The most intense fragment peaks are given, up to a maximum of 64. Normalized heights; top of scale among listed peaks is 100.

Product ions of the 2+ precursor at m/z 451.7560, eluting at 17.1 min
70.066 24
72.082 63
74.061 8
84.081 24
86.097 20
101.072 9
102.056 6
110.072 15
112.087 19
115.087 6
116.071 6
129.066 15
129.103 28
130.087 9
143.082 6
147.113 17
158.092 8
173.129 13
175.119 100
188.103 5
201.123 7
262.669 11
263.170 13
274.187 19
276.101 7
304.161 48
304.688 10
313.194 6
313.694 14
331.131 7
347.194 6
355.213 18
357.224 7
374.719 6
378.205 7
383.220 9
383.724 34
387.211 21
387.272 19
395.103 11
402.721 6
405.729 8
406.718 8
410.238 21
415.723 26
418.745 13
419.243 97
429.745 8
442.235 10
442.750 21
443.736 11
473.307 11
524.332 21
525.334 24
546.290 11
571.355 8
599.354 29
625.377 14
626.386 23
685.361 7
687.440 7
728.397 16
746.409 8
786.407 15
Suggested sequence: VTRIEER (prob. 45%) / SLRLEER (prob. 15%) / other (prob. 40%)
The fragments do not clearly separate these candidates.
Neutral mass: 901.497 Da
Annotation (best match):
175.119: y1
72.082: imm V
304.161: y2
599.354: b5
442.750: parent-H2O²⁺
86.097: imm L/I
112.087: imm R-NH3
728.397: b6
786.407: y6-NH3
173.129: a2
546.290: y4
571.355: a5
158.092: y1-NH3
74.061: imm T
201.123: b2
685.361: y5-NH3
357.224: b3
102.056: imm E

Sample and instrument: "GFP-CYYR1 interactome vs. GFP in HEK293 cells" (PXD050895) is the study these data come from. The biological material was derived from Homo sapiens. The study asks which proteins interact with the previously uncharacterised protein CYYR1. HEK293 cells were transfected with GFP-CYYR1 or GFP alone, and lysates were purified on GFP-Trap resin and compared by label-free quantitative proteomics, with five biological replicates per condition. Sample conditions: strain: HEK293; material: cell lysate; extract: GFP-Trap affinity pull-down. The protease here was trypsin. Instrument: Q Exactive HF-X; fragmentation: HCD.